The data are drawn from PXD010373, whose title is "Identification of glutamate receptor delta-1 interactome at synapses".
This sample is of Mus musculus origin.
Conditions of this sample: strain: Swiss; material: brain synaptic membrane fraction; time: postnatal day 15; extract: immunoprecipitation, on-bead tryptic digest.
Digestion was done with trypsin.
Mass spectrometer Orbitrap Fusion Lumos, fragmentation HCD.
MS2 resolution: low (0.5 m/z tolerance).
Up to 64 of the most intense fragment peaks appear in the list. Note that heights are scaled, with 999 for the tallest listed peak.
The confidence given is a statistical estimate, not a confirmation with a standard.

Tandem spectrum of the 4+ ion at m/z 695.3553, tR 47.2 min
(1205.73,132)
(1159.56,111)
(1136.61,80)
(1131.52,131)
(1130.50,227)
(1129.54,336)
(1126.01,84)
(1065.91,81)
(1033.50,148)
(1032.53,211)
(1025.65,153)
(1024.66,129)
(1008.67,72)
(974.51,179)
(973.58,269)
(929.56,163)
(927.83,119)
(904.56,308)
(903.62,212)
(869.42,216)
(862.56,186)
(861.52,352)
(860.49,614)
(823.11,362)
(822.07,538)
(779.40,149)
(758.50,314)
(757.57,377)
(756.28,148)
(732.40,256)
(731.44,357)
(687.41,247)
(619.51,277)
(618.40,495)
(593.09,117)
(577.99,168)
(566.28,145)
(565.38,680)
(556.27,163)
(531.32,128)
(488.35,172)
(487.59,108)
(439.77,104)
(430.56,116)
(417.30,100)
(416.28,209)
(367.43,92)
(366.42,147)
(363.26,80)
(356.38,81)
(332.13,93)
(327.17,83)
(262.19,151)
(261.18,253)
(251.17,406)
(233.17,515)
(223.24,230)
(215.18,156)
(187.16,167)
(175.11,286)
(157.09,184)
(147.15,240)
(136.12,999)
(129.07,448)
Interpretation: HLSVKEGQGFVSEDEYLEISDIKR (prob. 0.99)
PTMs: none; Monoisotopic mass: 2777.3872 Da; Mass error: +1.8 ppm; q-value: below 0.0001; Taxon: Mus musculus; Neutral mass: 2777.392 Da
Assignments:
imm Y: 136.12
y1-H2O: 157.09
y1: 175.11
a2: 223.24
b2-H2O: 233.17
b2: 251.17
y6++: 366.42
y3: 416.28
y4: 531.32
b5: 565.38
b5 isotope: 566.28
y5: 618.40
y6: 731.44
b14++: 757.57
b15++: 822.07
y7: 860.49
y7 isotope: 861.52
b16++: 903.62
y8: 973.58
y8 isotope: 974.51
b18++: 1024.66
y9: 1136.61